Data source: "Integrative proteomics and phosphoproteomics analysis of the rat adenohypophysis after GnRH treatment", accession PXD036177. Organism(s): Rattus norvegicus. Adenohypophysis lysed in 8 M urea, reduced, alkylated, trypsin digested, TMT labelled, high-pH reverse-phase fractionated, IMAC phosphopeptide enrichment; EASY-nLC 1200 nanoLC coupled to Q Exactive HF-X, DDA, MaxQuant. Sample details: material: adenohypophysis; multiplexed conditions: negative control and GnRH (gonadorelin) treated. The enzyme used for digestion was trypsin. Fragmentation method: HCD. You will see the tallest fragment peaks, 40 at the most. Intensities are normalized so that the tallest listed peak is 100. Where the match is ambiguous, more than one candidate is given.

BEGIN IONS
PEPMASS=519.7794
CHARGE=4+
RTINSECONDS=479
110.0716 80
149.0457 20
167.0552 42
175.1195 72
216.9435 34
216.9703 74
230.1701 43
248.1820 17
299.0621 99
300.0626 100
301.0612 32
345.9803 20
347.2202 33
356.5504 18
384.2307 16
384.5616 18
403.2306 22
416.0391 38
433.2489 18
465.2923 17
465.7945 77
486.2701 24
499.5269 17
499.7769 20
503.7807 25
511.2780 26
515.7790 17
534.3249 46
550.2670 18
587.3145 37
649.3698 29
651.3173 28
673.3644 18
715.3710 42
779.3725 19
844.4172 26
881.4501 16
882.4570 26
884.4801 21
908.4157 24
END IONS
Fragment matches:
  175.1195 y1 +R
  403.2306 y3 +VE
  550.2670 y4 +M(ox)
  651.3173 y5 +T
  779.3725 y6 +Q
  908.4157 y7 +E
  465.7945 b4^2+
  534.3249 b5^2+ +H
  356.5504 b5^3+
  649.3698 b7^2+ +TE
  433.2489 b7^3+
  486.2701 y4-CH4SO
  587.3145 y5-CH4SO
  715.3710 y6-CH4SO
  844.4172 y7-CH4SO
  503.7807 p-CH4SO^4+
  110.0716 H immonium
  230.1701 whole tag
Possible peptides:
1) (tmt)-K(tmt)TQNHTEQTM(ox)VER: very strong
PTMs: a TMT 6/10/11-plex tag on the N-terminus, a TMT 6/10/11-plex tag on K1 and oxidation on M10 | Chemical formula: C80[13C]8H148N24[15N]2O29S | Theoretical neutral mass: 2075.0835 Da | Error: +2.4 ppm | Share of listed intensity explained: 47% | Bonds covered: 8 of 12 | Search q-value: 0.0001 | Measured neutral mass: 2075.088 Da | Residues whose order the peaks leave open: K1-N4, V11-E12